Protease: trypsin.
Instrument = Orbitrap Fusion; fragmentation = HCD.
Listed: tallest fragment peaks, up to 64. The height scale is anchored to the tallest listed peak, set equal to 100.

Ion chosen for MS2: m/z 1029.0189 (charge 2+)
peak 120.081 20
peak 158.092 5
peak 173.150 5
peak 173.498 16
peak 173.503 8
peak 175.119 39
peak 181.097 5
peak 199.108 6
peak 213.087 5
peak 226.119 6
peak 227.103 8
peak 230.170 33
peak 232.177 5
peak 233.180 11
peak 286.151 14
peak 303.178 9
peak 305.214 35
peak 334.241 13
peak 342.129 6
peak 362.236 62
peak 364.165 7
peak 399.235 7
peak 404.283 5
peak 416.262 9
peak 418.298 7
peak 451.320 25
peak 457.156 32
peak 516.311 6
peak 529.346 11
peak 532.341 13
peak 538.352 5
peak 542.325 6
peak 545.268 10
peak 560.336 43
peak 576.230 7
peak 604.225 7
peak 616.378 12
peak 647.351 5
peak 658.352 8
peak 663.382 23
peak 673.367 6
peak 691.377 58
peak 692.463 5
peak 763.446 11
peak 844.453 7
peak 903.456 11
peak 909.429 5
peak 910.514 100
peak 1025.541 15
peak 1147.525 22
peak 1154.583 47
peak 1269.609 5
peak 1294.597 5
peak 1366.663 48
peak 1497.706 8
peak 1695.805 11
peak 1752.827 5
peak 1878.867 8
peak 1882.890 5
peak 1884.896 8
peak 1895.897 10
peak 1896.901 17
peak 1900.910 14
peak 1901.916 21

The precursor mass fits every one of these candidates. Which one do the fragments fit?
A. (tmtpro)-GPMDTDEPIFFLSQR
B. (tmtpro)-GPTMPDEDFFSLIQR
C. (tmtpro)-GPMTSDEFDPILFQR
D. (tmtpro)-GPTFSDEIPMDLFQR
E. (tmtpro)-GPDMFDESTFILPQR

The answer is B.

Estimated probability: 0.99
Assigned peaks:
mz,ion
120.08,imm. F
158.09,y1-NH3
175.12,y1
181.10,internal PT-H2O
199.11,internal PT
213.09,internal PD
286.15,y2-NH3
303.18,y2
305.21,whole tag
334.24,a1
342.13,internal PDE
362.24,b1
399.24,y3-NH3
416.26,y3
457.16,internal PDED
529.35,y4
532.34,a3
542.33,b3-H2O
560.34,b3
604.23,internal PDEDF
616.38,y5
663.38,a4
673.37,b4-H2O
691.38,b4
763.45,y6
903.46,b6
910.51,y7
1025.54,y8
1147.53,b8
1154.58,y9
1269.61,y10
1294.60,b9
1366.66,y11
1497.71,y12
1695.81,y14